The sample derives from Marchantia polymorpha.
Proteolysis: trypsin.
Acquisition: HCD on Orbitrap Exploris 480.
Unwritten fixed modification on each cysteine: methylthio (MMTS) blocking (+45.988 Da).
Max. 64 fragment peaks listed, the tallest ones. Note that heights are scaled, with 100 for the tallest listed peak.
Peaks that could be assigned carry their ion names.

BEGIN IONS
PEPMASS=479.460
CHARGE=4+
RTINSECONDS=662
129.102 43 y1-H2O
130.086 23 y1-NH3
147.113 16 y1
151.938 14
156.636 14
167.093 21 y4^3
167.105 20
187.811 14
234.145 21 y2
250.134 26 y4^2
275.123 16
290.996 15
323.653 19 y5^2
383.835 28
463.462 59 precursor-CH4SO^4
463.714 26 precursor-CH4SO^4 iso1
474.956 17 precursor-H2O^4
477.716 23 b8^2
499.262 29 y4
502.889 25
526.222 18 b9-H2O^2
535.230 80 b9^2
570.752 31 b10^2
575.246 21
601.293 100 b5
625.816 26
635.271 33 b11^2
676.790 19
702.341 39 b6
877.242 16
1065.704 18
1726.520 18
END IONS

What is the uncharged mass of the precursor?
The neutral mass is 1913.811 Da, from (m/z − 1.00728) × 4.

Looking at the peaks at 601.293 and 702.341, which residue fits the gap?
Gap of 101.048 observed, consistent with residue mass 101.048 for threonine (T).

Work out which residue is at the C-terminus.
K = lysine.

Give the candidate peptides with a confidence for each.
#1 RVTEDTHDDAEM(ox)HQSK: 0.99